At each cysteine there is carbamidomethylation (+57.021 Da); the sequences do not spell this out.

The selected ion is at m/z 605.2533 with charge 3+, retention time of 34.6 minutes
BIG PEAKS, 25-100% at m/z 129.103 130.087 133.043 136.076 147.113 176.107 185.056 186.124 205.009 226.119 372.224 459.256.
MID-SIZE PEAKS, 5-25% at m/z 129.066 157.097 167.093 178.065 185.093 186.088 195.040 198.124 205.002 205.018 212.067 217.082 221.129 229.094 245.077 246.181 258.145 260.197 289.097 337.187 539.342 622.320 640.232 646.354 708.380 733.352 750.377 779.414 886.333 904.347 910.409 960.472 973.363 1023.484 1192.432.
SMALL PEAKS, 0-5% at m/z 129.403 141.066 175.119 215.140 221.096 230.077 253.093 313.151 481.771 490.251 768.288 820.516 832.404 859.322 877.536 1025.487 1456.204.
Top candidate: DNGDHTYTCQYSPQK (high, 99%)
Mods: only the fixed ones
Theoretical neutral mass: 1812.7373 Da
Explained intensity: 54%
Neutral mass: 1812.738 Da
Order taken from the database: D1-N2, G3-T6, Y7-T8, P13-Q14
Identified fragments:
m/z 129.10: y1-18
m/z 130.09: y1-17
m/z 133.04: immonium C(cam)
m/z 136.08: immonium Y
m/z 147.11: y1
m/z 212.07: b2-18
m/z 221.13: y4-18(2+)
m/z 230.08: b2
m/z 258.15: y2-17
m/z 313.15: internal SPQ
m/z 372.22: y3
m/z 459.26: y4
m/z 622.32: y5
m/z 640.23: b6
m/z 733.35: y6-17
m/z 750.38: y6
m/z 886.33: b8-18
m/z 904.35: b8
m/z 910.41: y7
m/z 1192.43: b10

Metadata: The protease used was trypsin. Source instrument: Q Exactive.